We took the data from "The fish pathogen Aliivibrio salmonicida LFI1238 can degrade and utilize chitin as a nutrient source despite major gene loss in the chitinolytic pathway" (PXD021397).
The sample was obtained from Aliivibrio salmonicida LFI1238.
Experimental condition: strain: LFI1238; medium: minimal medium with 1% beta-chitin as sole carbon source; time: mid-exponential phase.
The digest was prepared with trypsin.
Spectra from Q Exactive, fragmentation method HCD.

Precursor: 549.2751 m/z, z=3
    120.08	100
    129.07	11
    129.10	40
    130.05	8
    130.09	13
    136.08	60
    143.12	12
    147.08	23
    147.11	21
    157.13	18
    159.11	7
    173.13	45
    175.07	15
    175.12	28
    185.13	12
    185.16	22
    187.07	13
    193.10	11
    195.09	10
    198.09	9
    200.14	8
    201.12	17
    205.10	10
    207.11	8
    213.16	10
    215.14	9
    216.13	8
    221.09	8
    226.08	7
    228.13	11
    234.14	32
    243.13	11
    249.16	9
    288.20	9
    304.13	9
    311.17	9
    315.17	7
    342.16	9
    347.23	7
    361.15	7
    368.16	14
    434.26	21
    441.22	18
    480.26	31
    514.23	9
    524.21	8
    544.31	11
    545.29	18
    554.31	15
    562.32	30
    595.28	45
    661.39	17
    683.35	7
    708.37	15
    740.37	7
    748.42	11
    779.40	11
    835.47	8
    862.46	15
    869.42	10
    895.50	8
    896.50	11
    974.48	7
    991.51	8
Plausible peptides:
- SSFGYIENSVQSISK: secure
Formula: C72H112N18O26
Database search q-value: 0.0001
Precursor neutral mass: 1644.803 Da
Residues the ladder does not order: F3-I6
Ion assignments: 120.08 = imm F, 129.10 = y1-H2O, 130.09 = y1-NH3, 136.08 = imm Y, 147.08 = a2, 147.11 = y1, 173.13 = int. SI-CO, 175.07 = b2, 193.10 = int. GY-CO, 200.14 = int. VQ-CO, 201.12 = int. SI, 205.10 = int. FG, 215.14 = int. IE-CO, 216.13 = y2-H2O, 221.09 = int. GY, 228.13 = int. VQ, 234.14 = y2, 243.13 = int. IE, 304.13 = b3-H2O, 315.17 = int. SVQ, 347.23 = y3, 361.15 = b4-H2O, 368.16 = int. FGY, 434.26 = y4, 524.21 = b5-H2O, 544.31 = y5-H2O, 545.29 = y5-NH3, 562.32 = y5, 661.39 = y6, 748.42 = y7, 862.46 = y8, 974.48 = y9-NH3, 991.51 = y9
Probable co-eluting peptide: HGFVIEGEAIDSAFR, charge 3, m/z 549.94; its peaks: 175.12 = y1, 195.09 = b2, 342.16 = b3, 441.22 = b4, 480.26 = y4, 554.31 = b5, 595.28 = y5, 683.35 = b6, 708.37 = y6, 740.37 = b7, 779.40 = y7, 869.42 = b8